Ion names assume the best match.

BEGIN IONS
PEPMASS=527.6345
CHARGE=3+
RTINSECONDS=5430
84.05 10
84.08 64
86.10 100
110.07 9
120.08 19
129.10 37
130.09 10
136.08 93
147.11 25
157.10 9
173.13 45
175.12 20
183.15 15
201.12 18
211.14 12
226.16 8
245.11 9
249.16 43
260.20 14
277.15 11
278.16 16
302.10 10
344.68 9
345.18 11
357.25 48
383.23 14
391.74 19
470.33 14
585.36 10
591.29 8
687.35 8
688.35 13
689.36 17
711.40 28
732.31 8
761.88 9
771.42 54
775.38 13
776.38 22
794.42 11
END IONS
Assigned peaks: y1 (147.11), y2 (260.20), y3 (357.25), y4 (470.33), y5 (585.36), y7 (771.42), b2 (226.16), b6 (711.40), y1-H2O (129.10), y1-NH3 (130.09), internal GED (302.10), imm. E-H2O (84.05), imm. K-NH3 (84.08), imm. L/I (86.10)
Assignment: KPKEDLVGEDLPLK (confidence 0.99)
PTMs: none
Error: -0.3 ppm
Intensity explained: 47%
Backbone bonds with an ion: 8 of 13
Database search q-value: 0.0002

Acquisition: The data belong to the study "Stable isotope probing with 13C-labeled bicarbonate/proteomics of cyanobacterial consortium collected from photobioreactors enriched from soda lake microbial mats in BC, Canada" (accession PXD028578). The sample was obtained from Phormidium sp. OSCR. Digest: trypsin. The instrument in this experiment was Q Exactive; ions were fragmented by HCD.